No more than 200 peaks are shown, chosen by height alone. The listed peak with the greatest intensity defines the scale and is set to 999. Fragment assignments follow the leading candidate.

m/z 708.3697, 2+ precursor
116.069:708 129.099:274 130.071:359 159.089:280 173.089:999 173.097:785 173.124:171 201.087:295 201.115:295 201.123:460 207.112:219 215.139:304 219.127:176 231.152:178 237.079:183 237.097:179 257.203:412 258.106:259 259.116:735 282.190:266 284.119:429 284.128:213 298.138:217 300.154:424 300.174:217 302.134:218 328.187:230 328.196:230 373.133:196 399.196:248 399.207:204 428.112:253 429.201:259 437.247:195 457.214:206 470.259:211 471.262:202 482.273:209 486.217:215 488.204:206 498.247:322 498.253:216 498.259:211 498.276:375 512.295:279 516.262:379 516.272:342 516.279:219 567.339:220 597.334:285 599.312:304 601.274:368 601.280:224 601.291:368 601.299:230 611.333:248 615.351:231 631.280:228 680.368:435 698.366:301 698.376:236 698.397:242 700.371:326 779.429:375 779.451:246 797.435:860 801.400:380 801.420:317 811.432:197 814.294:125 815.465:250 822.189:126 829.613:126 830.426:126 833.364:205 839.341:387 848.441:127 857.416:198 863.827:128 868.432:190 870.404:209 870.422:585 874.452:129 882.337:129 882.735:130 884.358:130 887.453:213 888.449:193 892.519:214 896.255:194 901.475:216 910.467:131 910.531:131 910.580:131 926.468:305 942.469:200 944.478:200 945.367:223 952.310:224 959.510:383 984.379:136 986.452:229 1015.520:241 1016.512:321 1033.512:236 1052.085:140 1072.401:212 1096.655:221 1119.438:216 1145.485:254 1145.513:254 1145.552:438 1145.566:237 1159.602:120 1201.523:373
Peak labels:
mz,ion
116.069,y1
173.089,y2
302.134,y3
488.204,y5
601.280,y6
700.371,y7
801.400,y8
516.262,b5
615.351,b6
815.465,b8
284.128,y3-H2O
282.190,b3-H2O
498.253,b5-H2O
597.334,b6-H2O
698.376,b7-H2O
797.435,b8-H2O
910.531,b9-H2O
258.106,int(AEG)
300.154,int(LDA)
328.187,int(VLD)
373.133,int(DAEG)
429.201,int(LDAE)
Matches:
#1 VSIDTVTVLDAEGP [0.99]
Formula: C61H102N14O24; Theoretical neutral mass: 1414.7191 Da; Precursor mass error: +4.0 ppm; Share of listed intensity explained: 24%; Bond coverage: 8 of 13; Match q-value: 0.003; Protein: Interleukin-21 receptor (IL21R, Q9HBE5); Position in protein: 374-387; Species: Homo sapiens; Observed mass: 1414.725 Da; Order not shown by the fragments: V1-T5, D10-A11

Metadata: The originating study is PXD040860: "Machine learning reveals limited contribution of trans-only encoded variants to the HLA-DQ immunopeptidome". The sample derives from Homo sapiens. Sample details: run type: fraction series; strain: IHW09060; material: HLA-homozygous B lymphoblastoid cells; medium: RPMI with 15% fetal bovine serum and sodium pyruvate; extract: HLA-DQ-bound peptides (SPVL3 antibody affinity eluate); fraction: RP-HPLC fraction 23. These are peptides measured without any protease digest. Source instrument: TripleTOF 5600.